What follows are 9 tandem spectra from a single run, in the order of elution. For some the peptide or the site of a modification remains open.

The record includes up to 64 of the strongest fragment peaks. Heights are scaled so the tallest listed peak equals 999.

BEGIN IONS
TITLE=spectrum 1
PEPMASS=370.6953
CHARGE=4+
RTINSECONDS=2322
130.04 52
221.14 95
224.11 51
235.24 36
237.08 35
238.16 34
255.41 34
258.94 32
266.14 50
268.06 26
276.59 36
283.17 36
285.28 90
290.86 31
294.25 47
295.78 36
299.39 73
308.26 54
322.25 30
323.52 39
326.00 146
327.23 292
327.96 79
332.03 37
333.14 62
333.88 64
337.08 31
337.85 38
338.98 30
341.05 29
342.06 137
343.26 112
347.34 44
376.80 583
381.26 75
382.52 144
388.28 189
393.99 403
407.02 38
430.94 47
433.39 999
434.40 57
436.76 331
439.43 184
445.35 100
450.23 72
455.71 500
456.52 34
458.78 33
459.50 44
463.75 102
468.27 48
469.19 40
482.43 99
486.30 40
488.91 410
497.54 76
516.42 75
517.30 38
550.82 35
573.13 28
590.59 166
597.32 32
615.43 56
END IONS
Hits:
1) DGKWQIVHFH(cam)R [weak]
2) DGKWQIVH(cam)FHR [very weak]
These differ only in where the modification sits.
Neutral mass: 1478.752 Da
Fragment assignments (first sequence): 327.23 [y4++]; 376.80 [y5++]; 433.39 [y6++]; 590.59 [y8++]; 393.99 [y8+++]; 436.76 [y9+++]; 455.71 [y10+++]; 615.43 [b5]

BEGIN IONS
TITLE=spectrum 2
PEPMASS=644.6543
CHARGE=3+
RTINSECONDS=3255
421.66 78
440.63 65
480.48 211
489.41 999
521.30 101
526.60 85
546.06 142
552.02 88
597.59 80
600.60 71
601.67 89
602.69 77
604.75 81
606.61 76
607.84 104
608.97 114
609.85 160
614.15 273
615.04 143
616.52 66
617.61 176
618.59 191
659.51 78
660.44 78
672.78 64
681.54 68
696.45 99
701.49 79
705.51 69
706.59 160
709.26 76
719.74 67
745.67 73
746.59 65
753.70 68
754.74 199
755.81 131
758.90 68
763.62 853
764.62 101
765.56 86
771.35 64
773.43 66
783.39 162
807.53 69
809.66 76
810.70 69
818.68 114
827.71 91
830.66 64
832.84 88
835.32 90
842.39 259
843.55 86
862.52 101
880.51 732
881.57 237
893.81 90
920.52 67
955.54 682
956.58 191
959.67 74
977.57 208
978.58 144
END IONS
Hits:
1) (fo)-SYQNLAHLPPSYESAVK [moderate]
2) S(fo)YQNLAHLPPSYESAVK [very weak]
These differ only in where the modification sits.
Neutral mass: 1930.941 Da
Fragment assignments (first sequence): 696.45 [y6]; 783.39 [y7]; 880.51 [y8]; 977.57 [y9]; 489.41 [y9++]; 546.06 [y10++]; 706.59 [y13++]; 763.62 [y14++]; 827.71 [y15++]; 521.30 [b4]; 705.51 [b6]; 842.39 [b7]; 955.54 [b8]; 893.81 [b16++]; 609.85 [b11-H2O++]; 843.55 [b7 iso1]; 881.57 [y8 iso1]; 956.58 [b8 iso1]; 978.58 [y9 iso1]

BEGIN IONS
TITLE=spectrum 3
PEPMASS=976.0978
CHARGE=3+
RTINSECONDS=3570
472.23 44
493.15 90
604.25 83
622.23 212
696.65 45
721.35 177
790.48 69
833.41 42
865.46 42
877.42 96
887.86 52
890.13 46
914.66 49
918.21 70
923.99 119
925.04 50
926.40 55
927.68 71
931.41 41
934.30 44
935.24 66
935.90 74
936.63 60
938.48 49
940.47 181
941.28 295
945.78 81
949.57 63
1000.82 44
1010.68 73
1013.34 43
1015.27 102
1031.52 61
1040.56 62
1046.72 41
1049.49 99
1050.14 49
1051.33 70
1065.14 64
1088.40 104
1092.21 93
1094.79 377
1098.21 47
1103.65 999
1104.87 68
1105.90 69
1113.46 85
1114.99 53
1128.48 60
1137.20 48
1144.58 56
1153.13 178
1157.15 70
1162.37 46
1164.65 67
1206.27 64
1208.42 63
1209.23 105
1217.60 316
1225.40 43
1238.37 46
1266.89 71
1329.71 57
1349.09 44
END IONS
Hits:
1) (fo)-YSDVEVPASVTGHSFASDGDSGTC(cam)SPLR [very weak]
Neutral mass: 2925.272 Da
Fragment assignments: 472.23 [y4]; 790.48 [y7]; 877.42 [y8]; 1049.49 [y10]; 926.40 [y18++]; 1103.65 [y22++]; 1153.13 [y23++]; 1217.60 [y24++]; 493.15 [b4]; 622.23 [b5]; 721.35 [b6]; 1031.52 [y10-H2O]; 1094.79 [y22-H2O++]; 604.25 [b5-H2O]; 1088.40 [b22-H2O++]

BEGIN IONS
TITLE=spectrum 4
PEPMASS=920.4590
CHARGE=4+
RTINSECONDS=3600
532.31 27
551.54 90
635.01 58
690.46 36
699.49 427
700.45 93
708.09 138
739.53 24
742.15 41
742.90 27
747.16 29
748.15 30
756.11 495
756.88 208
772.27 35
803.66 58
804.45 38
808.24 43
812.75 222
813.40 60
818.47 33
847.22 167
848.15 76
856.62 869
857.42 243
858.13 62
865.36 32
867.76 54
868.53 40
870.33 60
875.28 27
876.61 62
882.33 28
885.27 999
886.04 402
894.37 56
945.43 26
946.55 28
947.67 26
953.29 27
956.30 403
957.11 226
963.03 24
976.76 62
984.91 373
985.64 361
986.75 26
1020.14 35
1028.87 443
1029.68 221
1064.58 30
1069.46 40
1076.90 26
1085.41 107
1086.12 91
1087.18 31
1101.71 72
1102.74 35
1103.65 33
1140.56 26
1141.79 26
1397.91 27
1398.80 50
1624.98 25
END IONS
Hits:
1) (fo)-RLPHNATTGYEELLSEAGPAEPTDSSGALQGGLRR [very weak]
Neutral mass: 3677.807 Da
Fragment assignments: 1101.71 [y11]; 551.54 [y11++]; 708.09 [y14++]; 856.62 [y17++]; 885.27 [y18++]; 1028.87 [y21++]; 1085.41 [y22++]; 1141.79 [y23++]; 532.31 [b4]; 818.47 [b7]; 699.49 [b12++]; 812.75 [b14++]; 956.30 [b17++]; 756.11 [b13++ or b21+++]; 984.91 [y20++ or b18++]; 1102.74 [y11 iso1]

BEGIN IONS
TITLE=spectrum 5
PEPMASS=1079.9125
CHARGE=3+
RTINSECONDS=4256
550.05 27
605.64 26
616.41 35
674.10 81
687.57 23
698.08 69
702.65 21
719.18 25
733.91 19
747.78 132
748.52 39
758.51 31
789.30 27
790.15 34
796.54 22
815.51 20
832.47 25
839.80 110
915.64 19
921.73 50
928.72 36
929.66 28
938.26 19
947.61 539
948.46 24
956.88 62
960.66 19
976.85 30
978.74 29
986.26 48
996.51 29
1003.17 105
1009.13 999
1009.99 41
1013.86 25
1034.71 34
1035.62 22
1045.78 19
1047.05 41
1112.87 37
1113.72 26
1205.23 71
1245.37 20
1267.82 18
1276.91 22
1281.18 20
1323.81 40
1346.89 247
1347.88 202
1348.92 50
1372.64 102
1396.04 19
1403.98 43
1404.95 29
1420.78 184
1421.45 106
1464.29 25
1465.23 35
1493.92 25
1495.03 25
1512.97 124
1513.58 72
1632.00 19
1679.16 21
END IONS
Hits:
1) TLPSPPPEEAH(cam)LPLAGQVPSQLYAASLLQR [very weak]
2) (cam)-TLPSPPPEEAHLPLAGQVPSQLYAASLLQR [very weak]
These differ only in where the modification sits.
Neutral mass: 3236.716 Da
Fragment assignments (first sequence): 616.41 [y5]; 687.57 [y6]; 758.51 [y7]; 1034.71 [y9]; 1346.89 [y12]; 674.10 [y12++]; 947.61 [y26+++ or y18-H2O++]; 1035.62 [y9 iso1]; 1347.88 [y12 iso1]

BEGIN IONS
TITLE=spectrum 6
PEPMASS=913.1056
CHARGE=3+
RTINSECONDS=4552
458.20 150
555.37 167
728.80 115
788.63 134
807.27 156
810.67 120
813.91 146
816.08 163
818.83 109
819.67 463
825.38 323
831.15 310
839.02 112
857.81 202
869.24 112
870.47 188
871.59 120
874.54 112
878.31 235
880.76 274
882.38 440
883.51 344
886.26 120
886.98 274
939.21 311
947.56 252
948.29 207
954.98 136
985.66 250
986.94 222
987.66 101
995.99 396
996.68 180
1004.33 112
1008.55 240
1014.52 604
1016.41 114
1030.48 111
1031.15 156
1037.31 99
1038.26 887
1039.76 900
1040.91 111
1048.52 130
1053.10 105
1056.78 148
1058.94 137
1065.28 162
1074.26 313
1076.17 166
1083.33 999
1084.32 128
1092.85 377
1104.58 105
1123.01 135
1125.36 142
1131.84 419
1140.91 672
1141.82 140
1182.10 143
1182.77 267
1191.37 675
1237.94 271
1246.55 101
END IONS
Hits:
1) (fo)-SLQTDSSNTDTALATLEEALSEKER [very weak]
Neutral mass: 2736.295 Da
Fragment assignments: 831.15 [y15++]; 939.21 [y17++]; 995.99 [y18++]; 1039.76 [y19++]; 1083.33 [y20++]; 1140.91 [y21++]; 1191.37 [y22++]; 458.20 [b4]

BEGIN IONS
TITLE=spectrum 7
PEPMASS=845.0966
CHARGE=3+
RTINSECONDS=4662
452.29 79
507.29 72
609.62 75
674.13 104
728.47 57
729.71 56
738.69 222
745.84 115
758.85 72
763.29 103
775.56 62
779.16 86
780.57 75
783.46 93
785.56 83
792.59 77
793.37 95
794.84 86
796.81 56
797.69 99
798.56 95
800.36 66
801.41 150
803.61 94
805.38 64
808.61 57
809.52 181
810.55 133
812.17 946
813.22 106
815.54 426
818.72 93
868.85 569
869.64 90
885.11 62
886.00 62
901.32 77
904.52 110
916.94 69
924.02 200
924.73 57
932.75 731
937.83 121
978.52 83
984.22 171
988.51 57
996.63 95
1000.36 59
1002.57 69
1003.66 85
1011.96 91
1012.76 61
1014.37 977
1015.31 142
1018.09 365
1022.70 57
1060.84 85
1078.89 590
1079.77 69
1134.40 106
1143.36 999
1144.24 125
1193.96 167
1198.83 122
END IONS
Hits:
1) FTEEYQLFEELGK(fo)GAFSVVRR [weak]
2) FTEEYQLFEELGKGAFS(fo)VVRR [weak]
These differ only in where the modification sits.
Neutral mass: 2532.268 Da
Fragment assignments (first sequence): 763.29 [y6]; 609.62 [y11++]; 674.13 [y12++]; 738.69 [y13++]; 812.17 [y14++]; 868.85 [y15++]; 932.75 [y16++]; 1014.37 [y17++]; 1078.89 [y18++]; 1143.36 [y19++]; 1193.96 [y20++]; 507.29 [b4]

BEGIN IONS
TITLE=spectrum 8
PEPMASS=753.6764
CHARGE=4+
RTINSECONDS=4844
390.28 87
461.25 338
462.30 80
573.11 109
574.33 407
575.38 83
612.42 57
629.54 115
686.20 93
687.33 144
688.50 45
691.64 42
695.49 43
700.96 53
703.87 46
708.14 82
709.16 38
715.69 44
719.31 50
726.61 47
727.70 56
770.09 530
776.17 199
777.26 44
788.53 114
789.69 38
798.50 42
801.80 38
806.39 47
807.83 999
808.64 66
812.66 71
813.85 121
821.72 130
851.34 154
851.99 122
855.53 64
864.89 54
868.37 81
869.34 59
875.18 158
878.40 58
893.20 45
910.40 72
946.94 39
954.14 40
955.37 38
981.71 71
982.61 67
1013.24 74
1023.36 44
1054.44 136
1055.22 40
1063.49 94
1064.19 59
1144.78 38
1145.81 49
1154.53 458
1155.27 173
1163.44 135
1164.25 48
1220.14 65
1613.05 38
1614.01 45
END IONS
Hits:
1) (fo)-GLVREDAVLYLLEIPKGETVTILAQSR [moderate]
Neutral mass: 3010.676 Da
Fragment assignments: 390.28 [y3]; 461.25 [y4]; 574.33 [y5]; 687.33 [y6]; 788.53 [y7]; 821.72 [y15++]; 868.37 [b8]; 981.71 [b9]; 1144.78 [b10]; 573.11 [b10++]; 629.54 [b11++]; 686.20 [b12++]; 1613.05 [b14]; 855.53 [b15++]; 1163.44 [b21++]; 776.17 [b21+++]; 813.85 [b22+++]; 875.18 [b24+++]; 851.34 [b8-NH3 or b23+++]; 1054.44 [b19-H2O++ or b19-NH3++]; 1063.49 [b19++ or y19-H2O++]; 1154.53 [b21-H2O++ or b21-NH3++]; 462.30 [y4 iso1]; 575.38 [y5 iso1]; 688.50 [y6 iso1]; 789.69 [y7 iso1]; 1614.01 [b14 iso1]

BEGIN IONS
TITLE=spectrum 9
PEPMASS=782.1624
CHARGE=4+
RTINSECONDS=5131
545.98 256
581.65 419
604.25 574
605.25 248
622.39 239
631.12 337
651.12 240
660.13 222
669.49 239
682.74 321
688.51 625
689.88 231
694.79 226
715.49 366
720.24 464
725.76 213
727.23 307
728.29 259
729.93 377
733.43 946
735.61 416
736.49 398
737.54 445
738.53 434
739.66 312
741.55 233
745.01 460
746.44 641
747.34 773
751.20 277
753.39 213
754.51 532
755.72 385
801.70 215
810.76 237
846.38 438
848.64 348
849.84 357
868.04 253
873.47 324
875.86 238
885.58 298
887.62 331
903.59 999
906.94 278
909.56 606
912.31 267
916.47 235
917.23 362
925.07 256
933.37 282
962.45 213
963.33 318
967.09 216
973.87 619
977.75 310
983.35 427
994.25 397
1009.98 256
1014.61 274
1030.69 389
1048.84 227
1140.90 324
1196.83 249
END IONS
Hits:
1) IGH(cam)QELILEAVDLLC(cam)ALNYGLETENLK [very weak]
2) (cam)-IGHQELILEAVDLLC(cam)ALNYGLETENLK [very weak]
3) IGHQE(cam)LILEAVDLLC(cam)ALNYGLETENLK [very weak]
These differ only in where the modification sits.
Neutral mass: 3124.620 Da
Fragment assignments (first sequence): 604.25 [y5]; 733.43 [y6]; 846.38 [y7]; 903.59 [y8]; 875.86 [y15++]; 983.35 [y17++]; 622.39 [b5]; 848.64 [b7]; 545.98 [b9++]; 581.65 [b10++]; 631.12 [b11++]; 688.51 [b12++]; 745.01 [b13++]; 801.70 [b14++]; 917.23 [b16++]; 973.87 [b17++]; 1030.69 [b18++]; 1140.90 [b20++]; 885.58 [y8-H2O]; 605.25 [y5 iso1]

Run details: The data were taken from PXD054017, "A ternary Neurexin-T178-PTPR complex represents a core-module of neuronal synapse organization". The study's record names Mus musculus and Rattus norvegicus. Proteins were proteolysed with trypsin. Fragment m/z values are accurate only to about 0.5.